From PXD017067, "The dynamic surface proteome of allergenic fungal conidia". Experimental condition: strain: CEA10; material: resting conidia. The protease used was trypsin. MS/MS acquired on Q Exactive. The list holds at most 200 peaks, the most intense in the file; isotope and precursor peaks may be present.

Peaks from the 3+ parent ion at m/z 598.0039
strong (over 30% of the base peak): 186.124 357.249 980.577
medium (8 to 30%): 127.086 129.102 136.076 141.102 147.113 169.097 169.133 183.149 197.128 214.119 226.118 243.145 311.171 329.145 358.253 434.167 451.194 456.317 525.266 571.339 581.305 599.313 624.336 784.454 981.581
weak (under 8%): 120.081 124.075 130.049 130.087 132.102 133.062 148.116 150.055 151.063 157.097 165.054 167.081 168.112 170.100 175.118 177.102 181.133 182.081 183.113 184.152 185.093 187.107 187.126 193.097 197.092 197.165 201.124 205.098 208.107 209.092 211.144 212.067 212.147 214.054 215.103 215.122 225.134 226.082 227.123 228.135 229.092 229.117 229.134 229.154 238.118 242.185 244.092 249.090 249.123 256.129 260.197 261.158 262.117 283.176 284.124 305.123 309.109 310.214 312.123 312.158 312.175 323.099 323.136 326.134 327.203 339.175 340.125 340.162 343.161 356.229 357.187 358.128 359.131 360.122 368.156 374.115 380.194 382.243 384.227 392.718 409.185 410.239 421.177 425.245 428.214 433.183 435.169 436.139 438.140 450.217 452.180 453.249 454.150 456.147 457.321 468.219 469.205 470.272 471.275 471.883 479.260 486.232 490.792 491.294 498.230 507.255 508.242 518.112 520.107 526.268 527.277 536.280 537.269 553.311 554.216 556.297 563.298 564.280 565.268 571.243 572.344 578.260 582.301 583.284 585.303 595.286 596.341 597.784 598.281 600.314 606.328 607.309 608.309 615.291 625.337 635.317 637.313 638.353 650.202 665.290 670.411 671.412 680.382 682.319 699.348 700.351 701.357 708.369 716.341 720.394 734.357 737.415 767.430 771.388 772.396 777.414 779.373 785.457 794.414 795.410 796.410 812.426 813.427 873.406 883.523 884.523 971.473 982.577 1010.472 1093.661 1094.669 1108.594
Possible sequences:
  NVENNKIPVNVDVPIK: 99%
Modified residues: none | Calculated mass: 1790.9890 Da | Bonds covered: 13 of 15 | From protein: Uncharacterized protein (AFUA_4G09310, Q4WPH8) | Residues: 167-182
Marked peaks: y1 +K (147.113) | y2 +I (260.197) | y3 +P (357.249) | y4 +V (456.317) | y5 +D (571.339) | y6 +V (670.411) | y7 +N (784.454) | y8 +V (883.523) | y9 +P (980.577) | y9^2 (490.792) | y10 +I (1093.661) | b2 +NV (214.119) | b3 +E (343.161) | b5 +NN (571.243) | b6 +K (699.348) | b7 +I (812.426) | y1-H2O (129.102) | y1-NH3 (130.087) | y2-H2O (242.185) | y7-NH3 (767.430) | b2-NH3 (197.092) | b3-NH3 (326.134) | b5-NH3 (554.216) | b6-NH3 (682.319) | b7-H2O (794.414) | a2 (186.124) | PV-CO internal (169.133) | IP-CO internal (183.149) | VD-CO internal (187.107) | PV internal (197.128) | VE-CO internal (201.124) | IP internal (211.144) | VD internal (215.103) | EN-H2O internal (226.082) | NN internal (229.092) | VE internal (229.117) | NK internal (243.145) | EN internal (244.092) | IPV internal (310.214) | PVN internal (311.171) | NVD internal (329.145) | NKI internal (356.229) | NNK internal (357.187) | PVNV internal (410.239) | VNVD internal (428.214) | NNKI internal (470.272) | ENNK internal (486.232) | PVNVD internal (525.266) | PVNVDV internal (624.336) | y1 isotope (148.116) | IP-CO internal isotope (184.152) | a2 isotope (187.126) | IP internal isotope (212.147) | b2 isotope (215.122) | PVN internal isotope (312.175) | y3 isotope (358.253) | y4 isotope (457.321) | NNKI internal isotope (471.275) | y9^2 isotope (491.294) | PVNVD internal isotope (526.268) | y5 isotope (572.344) | PVNVDV internal isotope (625.337) | y6 isotope (671.412) | y7 isotope (785.457) | b7 isotope (813.427) | y8 isotope (884.523) | y9 isotope (981.581) | y9 2nd isotope (982.577) | y10 isotope (1094.669)